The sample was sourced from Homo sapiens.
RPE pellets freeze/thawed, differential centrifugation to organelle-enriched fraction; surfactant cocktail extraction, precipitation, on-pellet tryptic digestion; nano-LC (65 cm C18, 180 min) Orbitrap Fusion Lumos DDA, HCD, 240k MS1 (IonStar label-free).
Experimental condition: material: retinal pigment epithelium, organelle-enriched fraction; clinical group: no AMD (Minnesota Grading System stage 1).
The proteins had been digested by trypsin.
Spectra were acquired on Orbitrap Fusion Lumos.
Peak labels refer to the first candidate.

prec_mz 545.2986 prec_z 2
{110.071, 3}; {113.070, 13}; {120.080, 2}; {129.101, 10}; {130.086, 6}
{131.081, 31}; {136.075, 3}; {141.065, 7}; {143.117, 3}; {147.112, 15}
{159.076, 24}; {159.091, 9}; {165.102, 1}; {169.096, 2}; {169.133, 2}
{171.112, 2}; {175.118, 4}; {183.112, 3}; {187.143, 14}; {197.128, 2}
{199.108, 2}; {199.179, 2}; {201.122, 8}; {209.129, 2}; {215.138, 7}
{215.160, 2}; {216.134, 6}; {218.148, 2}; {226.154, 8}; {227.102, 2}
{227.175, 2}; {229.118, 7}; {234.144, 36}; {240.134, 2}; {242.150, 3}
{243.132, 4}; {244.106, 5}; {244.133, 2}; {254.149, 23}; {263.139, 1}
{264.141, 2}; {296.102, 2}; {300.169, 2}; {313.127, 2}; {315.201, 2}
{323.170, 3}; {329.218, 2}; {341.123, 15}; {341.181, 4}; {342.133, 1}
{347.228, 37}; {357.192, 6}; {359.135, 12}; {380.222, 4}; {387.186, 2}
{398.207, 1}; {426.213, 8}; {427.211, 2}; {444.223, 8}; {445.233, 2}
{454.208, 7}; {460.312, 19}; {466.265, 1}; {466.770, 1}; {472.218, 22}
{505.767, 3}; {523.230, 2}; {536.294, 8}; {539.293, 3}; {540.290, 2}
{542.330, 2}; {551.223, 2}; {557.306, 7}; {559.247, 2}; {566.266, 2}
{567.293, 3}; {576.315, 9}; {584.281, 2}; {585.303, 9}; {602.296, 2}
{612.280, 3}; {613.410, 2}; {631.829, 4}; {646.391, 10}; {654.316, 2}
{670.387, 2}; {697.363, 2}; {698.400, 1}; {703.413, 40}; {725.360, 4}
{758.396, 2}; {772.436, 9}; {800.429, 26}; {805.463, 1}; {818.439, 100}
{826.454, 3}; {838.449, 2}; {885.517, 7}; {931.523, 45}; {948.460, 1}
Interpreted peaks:
m/z 129.101: y1-H2O+
m/z 130.086: y1-NH3+
m/z 131.081: a2+
m/z 141.065: b2-H2O+
m/z 147.112: y1+
m/z 159.076: b2+
m/z 159.091: immonium W
m/z 183.112: internal LS-H2O
m/z 187.143: internal TL-CO
m/z 197.128: internal TL-H2O
m/z 199.179: internal IL-CO
m/z 201.122: internal LS
m/z 215.138: internal TL
m/z 216.134: y2-H2O+
m/z 227.175: internal IL
m/z 229.118: internal LS[Formyl]
m/z 234.144: y2+
m/z 244.106: internal GW
m/z 254.149: b3-H2O+
m/z 300.169: internal WI
m/z 329.218: y3-H2O+
m/z 341.123: internal S[Formyl]GW-H2O
m/z 347.228: y3+
m/z 357.192: internal GWI
m/z 359.135: internal S[Formyl]GW
m/z 387.186: b4+
m/z 460.312: y4+
m/z 466.265: y8++
m/z 466.770: y8++ isotope
m/z 472.218: internal LS[Formyl]GW
m/z 536.294: precursor-H2O++
m/z 612.280: b6-H2O+
m/z 646.391: y5+
m/z 703.413: y6+
m/z 725.360: b7-H2O+
m/z 800.429: y7-H2O+
m/z 818.439: y7+
m/z 838.449: b8-H2O+
m/z 931.523: y8+
Suggested sequence: GTLS[Formyl]GWILSK
Assignment confidence: 0.90
Calculated monoisotopic mass: 1088.5866 Da
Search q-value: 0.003